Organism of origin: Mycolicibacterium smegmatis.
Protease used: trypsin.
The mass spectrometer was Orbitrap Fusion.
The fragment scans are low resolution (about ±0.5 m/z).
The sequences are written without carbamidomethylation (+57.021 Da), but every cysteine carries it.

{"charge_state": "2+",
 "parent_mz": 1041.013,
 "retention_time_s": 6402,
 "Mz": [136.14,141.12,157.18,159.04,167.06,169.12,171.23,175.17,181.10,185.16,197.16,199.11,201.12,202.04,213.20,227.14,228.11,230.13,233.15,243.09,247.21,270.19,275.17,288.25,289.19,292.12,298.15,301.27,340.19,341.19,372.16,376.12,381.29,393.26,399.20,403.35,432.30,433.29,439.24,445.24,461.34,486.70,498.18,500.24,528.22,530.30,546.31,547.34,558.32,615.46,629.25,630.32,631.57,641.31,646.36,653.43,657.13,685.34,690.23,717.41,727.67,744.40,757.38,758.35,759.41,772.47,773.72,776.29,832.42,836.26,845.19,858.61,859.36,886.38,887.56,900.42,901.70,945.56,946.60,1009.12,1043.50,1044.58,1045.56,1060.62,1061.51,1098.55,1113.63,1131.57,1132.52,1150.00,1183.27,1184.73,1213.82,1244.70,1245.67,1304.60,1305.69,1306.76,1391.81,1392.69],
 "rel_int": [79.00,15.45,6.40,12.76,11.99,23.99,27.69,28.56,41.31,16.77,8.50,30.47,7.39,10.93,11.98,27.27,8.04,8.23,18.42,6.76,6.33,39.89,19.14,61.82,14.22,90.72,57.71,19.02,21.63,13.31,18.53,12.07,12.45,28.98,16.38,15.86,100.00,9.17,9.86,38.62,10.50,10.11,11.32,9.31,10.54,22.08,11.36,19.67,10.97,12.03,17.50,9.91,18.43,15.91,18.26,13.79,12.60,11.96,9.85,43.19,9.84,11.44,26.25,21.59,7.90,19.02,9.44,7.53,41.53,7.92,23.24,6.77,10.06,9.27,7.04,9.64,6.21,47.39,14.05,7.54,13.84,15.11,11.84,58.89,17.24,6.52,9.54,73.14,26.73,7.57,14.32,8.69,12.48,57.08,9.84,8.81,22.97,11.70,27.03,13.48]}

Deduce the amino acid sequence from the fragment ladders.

In neutral form, the 2+ precursor at m/z 1041.013 has a mass of 2080.011 Da.

y series from the C-terminal end, starting value H2O + H+ (19.018):
y1 175.17: +156.15 = R
y2 288.25: +113.08 = L/I
y4 432.30: +144.05 = a gap that fits G + S (order open)
y5 547.34: +115.04 = D
y6 646.36: +99.02 = V
y7 717.41: +71.05 = A
y8 832.42: +115.01 = D
y9 945.56: +113.14 = L/I
y10 1060.62: +115.06 = D
y11 1131.57: +70.95 = A
y12 1244.70: +113.13 = L/I
y13 1391.81: +147.11 = F
MH+ - last y ion: 689.21 = an open gap

The b series is read from the N-terminus and starts from a proton (1.007):
b2 292.12: +291.11 = a gap that fits C(+57.02) + M, or K/Q + Y (order open)
b3 393.26: +101.14 = T
b ion 690.23: +296.97 = a gap that fits C(+57.02) + H (order open)

The steps fix (291.11 Da)T(296.97 Da)FLADLDAVD(144.05 Da)LR, where a mass stands for residues that they leave open. I and L are not distinguished.

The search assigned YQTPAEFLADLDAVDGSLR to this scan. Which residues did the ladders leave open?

- YQ: calculated 291.122, observed 291.11
- PAE: calculated 297.132, observed 296.97
- GS: calculated 144.053, observed 144.05
The peptide's calculated mass is 2080.011 Da.

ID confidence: 99%
Fragment ions: {"432.30": "y4", "292.12": "b2", "1131.57": "y11", "288.25": "y2", "1060.62": "y10", "1244.70": "y12", "945.56": "y9", "717.41": "y7", "832.42": "y8", "270.19": "y2-H2O", "393.26": "b3", "175.17": "y1", "1391.81": "y13", "1132.52": "y11 isotope", "845.19": "y16 2+", "530.30": "y5-NH3", "547.34": "y5", "275.17": "b2-NH3", "646.36": "y6", "1061.51": "y10 isotope", "946.60": "y9 isotope", "1043.50": "y10-NH3", "1392.69": "y13 isotope", "376.12": "b3-NH3", "690.23": "b6", "1245.67": "y12 isotope", "1113.63": "y11-H2O", "433.29": "y4 isotope", "157.18": "y1-H2O"}